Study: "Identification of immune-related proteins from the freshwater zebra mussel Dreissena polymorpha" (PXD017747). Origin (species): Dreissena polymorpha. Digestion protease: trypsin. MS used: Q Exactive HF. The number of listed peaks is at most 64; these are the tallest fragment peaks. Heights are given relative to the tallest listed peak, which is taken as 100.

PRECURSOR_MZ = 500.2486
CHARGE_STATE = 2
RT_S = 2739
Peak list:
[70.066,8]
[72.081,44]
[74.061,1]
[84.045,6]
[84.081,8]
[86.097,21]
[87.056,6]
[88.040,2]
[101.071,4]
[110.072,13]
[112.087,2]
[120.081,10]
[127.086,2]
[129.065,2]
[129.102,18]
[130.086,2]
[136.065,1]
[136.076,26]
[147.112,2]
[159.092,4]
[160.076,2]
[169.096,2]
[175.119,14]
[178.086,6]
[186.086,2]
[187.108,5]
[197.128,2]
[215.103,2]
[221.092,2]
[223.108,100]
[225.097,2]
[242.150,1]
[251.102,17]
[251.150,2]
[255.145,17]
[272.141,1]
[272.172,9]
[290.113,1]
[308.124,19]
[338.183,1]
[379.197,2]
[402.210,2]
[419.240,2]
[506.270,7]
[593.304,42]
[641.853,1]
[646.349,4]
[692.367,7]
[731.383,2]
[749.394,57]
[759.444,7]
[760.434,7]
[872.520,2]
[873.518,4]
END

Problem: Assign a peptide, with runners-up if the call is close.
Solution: SYGVSSFPR (very high, 99%)

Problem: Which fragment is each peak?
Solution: [(175.119, "y1"), (272.172, "y2"), (419.240, "y3"), (506.270, "y4"), (593.304, "y5"), (692.367, "y6"), (749.394, "y7"), (251.102, "b2"), (308.124, "b3"), (255.145, "y2-NH3"), (402.210, "y3-NH3"), (731.383, "y7-H2O"), (290.113, "b3-H2O"), (223.108, "a2"), (169.096, "internal VS-H2O"), (187.108, "internal VS"), (221.092, "internal YG"), (70.066, "imm(P)"), (72.081, "imm(V)"), (112.087, "imm(R-NH3)"), (120.081, "imm(F)"), (136.076, "imm(Y)")]